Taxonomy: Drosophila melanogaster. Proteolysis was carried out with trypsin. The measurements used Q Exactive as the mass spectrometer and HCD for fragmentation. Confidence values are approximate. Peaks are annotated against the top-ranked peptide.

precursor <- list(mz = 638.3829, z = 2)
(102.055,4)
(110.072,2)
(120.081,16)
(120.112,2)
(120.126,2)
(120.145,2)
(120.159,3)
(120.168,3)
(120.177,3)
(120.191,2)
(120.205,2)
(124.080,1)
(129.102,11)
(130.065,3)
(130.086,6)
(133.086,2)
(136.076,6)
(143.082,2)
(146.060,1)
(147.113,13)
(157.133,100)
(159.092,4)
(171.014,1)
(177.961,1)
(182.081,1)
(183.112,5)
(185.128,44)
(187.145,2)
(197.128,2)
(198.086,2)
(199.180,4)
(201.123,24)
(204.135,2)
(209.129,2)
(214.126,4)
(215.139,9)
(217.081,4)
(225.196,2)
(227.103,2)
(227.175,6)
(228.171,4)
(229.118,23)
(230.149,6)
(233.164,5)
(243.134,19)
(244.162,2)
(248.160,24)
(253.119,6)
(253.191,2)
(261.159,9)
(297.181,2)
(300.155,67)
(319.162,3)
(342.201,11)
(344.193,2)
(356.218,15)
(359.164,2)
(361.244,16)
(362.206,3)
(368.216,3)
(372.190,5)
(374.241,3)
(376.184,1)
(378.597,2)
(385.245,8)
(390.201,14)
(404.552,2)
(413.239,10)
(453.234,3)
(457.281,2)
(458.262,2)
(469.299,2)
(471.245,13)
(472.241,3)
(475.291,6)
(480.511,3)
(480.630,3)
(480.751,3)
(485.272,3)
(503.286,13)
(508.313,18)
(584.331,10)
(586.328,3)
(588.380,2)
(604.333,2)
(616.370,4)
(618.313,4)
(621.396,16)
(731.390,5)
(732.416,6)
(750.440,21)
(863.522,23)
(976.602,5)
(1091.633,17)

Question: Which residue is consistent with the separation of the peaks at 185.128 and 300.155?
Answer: The spacing comes out at 115.027. That corresponds to aspartate (D), residue mass 115.027.

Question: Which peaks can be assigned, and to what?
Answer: imm(E) at 102.06; imm(F) at 120.08; y1-H2O at 129.10; y1-NH3 at 130.09; y1 at 147.11; a2 at 157.13; b2 at 185.13; int(IT-CO) at 187.15; int(IT-H2O) at 197.13; int(LL-CO) at 199.18; int(LD-CO) at 201.12; int(IT) at 215.14; int(LL) at 227.18; int(LD) at 229.12; y2-H2O at 230.15; int(LF-CO) at 233.16; int(LE) at 243.13; y2 at 248.16; int(LF) at 261.16; b3 at 300.16; int(LDL) at 342.20; int(LLE) at 356.22; y3 at 361.24; int(FIT) at 362.21; int(ELF-H2O) at 372.19; int(LFI) at 374.24; a4 at 385.25; int(ELF) at 390.20; b4 at 413.24; int(LLEL) at 469.30; int(DLLE) at 471.25; int(LFIT) at 475.29; int(LELF) at 503.29; y4 at 508.31; y5 at 621.40; y6 at 750.44; y7 at 863.52; y8 at 976.60; y9 at 1091.63

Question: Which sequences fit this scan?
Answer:
- ALDLLELFITK [99%]